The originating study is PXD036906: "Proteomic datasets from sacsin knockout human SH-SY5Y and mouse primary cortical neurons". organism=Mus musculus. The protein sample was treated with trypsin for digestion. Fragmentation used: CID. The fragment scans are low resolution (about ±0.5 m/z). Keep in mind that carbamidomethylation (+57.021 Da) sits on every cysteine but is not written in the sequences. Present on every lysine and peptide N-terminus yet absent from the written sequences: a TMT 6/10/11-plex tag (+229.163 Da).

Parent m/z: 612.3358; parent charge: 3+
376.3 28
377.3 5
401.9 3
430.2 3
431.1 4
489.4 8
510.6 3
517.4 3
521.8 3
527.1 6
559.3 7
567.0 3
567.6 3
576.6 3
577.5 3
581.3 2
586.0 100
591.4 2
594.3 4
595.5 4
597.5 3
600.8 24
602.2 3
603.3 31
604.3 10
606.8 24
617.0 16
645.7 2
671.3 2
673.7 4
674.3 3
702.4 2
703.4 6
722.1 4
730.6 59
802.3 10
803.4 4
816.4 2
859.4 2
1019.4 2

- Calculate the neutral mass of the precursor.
  The value is 1833.986 Da, the product of (m/z − 1.00728) and 3.

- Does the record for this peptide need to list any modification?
  No modifications to list.

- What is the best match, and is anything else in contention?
  ALCEVGCNVNIK, very strong

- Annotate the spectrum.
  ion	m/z
y1	376.3
y1 iso1	377.3
b6++	430.2
y2	489.4
y7++	517.4
y8++	567.0
y3	603.3
y3 iso1	604.3
b9++	617.0
y4	702.4
b4	703.4
b11++	730.6
b5	802.3
b5 iso1	803.4
b6	859.4
b7	1019.4

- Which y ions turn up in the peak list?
  y1, y2, y3, y4, y7 and y8.

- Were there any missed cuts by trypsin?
  Zero missed sites.